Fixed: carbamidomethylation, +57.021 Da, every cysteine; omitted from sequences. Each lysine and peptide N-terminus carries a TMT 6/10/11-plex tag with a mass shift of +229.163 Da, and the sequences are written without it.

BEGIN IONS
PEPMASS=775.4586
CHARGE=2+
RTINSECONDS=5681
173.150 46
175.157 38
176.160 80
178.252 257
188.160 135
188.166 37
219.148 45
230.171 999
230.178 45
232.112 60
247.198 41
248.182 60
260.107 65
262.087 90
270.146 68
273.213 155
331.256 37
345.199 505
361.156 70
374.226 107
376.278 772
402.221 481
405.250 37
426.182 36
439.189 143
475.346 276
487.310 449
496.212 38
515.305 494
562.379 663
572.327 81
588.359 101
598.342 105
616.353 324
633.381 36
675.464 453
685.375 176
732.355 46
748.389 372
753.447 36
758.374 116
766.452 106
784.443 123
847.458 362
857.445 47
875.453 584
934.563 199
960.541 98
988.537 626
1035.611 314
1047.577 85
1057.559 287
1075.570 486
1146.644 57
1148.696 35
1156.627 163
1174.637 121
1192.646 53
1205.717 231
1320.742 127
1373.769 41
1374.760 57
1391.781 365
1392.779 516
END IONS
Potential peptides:
1. DGLTCVLSVK | secure, 99%
Modifications: only the fixed ones
Theoretical neutral mass: 1548.8951 Da
Error: +4.9 ppm
Backbone bonds with an ion: 8 of 9
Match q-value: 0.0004
Source protein: DNA topoisomerase (ATP-hydrolyzing) (Dhaf_2676, B8FW90)
Species: Desulfitobacterium hafniense
Neutral mass: 1548.903 Da
Identified fragments:
ion	m/z
cleaved tag	230.171
internal CV-CO	232.112
internal CV	260.107
internal TC	262.087
b1	345.199
internal TCV	361.156
a2	374.226
y1	376.278
b2	402.221
y2	475.346
a3	487.310
b3	515.305
y3	562.379
a4	588.359
b4-H2O	598.342
b4	616.353
y4	675.464
b5-H2O	758.374
precursor-H2O^2	766.452
a6	847.458
b6-H2O	857.445
b6	875.453
y6	934.563
a7	960.541
b7	988.537
y7	1035.611
a8	1047.577
b8-H2O	1057.559
b8	1075.570
a9	1146.644
y8	1148.696
b9-H2O	1156.627
b9	1174.637
y9	1205.717

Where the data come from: Biological source: Desulfitobacterium hafniense DCB-2. The sample: strain: DCB-2; material: cells; extract: OFF-Gel peptide fraction; fraction: 06. Digestion was done with trypsin. Spectra were recorded on Orbitrap Fusion Lumos using HCD fragmentation.